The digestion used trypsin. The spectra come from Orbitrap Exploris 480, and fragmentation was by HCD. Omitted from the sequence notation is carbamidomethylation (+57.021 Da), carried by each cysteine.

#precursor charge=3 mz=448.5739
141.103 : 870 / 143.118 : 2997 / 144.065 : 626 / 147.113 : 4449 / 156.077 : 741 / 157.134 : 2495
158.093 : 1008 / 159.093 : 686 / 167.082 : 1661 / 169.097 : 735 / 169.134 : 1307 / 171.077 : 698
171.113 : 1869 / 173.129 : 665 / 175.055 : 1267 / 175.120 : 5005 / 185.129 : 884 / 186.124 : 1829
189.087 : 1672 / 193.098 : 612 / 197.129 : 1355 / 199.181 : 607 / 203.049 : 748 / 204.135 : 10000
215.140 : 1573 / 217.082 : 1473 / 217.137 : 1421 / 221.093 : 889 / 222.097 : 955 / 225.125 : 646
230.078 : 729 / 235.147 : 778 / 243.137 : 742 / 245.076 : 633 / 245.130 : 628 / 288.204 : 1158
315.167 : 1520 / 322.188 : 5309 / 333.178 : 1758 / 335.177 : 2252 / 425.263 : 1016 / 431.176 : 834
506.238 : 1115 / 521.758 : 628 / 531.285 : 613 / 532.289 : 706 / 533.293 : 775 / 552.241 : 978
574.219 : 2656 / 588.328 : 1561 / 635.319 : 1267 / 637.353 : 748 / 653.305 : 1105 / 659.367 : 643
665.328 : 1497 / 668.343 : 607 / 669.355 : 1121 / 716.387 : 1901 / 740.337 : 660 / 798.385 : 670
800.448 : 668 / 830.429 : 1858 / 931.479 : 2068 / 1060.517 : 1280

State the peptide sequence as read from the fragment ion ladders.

With a charge of 3+, the precursor at m/z 448.5739 amounts to 1342.700 Da as a neutral molecule.

y series read C-terminus first; origin at water plus a proton (19.018):
y1 175.120: +156.102 = R
y2 288.204: +113.084 = L/I
y3 425.263: +137.059 = H
y4 588.328: +163.065 = Y
y5 659.367: +71.039 = A
y6 716.387: +57.020 = G
y7 830.429: +114.042 = N
y8 931.479: +101.050 = T
y9 1060.517: +129.038 = E
From the last y ion up to MH+: 283.19 = residues left unassigned

These singly charged ions give only part of the sequence: [gap 283.19]ETNGAYHLR. L is written for L/I.

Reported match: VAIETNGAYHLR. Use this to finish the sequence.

283.19 Da is VAI, whose residues add up to 283.190.
Total: 1342.699 Da calculated, 1342.700 Da from the precursor.

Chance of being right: 0.99
Ion assignments: y1 +R = 175.120, y2 +L = 288.204, y3 +H = 425.263, y4 +Y = 588.328, y5 +A = 659.367, y6 +G = 716.387, y7 +N = 830.429, y8 +T = 931.479, y9 +E = 1060.517, b2 +VA = 171.113, y1-NH3 = 158.093, y9-H2O++ = 521.758, a2 = 143.118